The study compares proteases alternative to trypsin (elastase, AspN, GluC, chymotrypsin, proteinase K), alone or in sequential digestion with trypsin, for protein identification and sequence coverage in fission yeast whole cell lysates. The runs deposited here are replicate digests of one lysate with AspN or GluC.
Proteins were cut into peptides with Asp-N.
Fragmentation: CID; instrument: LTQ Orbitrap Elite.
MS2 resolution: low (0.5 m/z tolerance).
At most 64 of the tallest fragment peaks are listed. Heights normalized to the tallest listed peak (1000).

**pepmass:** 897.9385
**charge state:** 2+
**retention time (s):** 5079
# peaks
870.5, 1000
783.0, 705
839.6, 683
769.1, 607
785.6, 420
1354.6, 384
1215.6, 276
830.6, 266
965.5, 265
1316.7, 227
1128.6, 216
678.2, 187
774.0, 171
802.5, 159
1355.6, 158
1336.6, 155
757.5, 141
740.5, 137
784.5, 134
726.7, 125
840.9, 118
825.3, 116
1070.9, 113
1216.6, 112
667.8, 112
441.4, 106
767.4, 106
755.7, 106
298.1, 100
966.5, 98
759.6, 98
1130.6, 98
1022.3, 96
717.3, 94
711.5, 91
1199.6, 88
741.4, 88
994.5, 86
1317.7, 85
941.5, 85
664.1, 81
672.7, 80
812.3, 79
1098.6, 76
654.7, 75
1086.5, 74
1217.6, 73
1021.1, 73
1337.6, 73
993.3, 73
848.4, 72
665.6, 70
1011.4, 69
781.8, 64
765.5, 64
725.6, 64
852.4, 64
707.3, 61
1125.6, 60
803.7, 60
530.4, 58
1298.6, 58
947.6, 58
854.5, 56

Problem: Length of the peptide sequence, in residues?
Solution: The peptide is 15 residues long.

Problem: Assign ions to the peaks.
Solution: {"y4": 441.4, "y7": 802.5, "y8": 965.5, "y9": 1128.6, "y10": 1215.6, "y11": 1316.7, "y12(2+)": 740.5, "b8": 993.3, "b9": 1130.6, "b11": 1354.6, "b13(2+)": 783.0, "b14(2+)": 839.6, "y7-18": 784.5, "y8-18": 947.6, "y11-18": 1298.6, "b3-18": 298.1, "b7-18": 812.3, "b10-18": 1199.6, "b11-18": 1336.6, "y8 isotope": 966.5, "y10 isotope": 1216.6, "y11 isotope": 1317.7, "b11-18 isotope": 1337.6, "b11 isotope": 1355.6}

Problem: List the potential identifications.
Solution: DSLYTSYYHSHPILV
Match confidence: 0.99

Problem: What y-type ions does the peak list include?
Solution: y4, y7, y8, y9, y10, y11 and y12.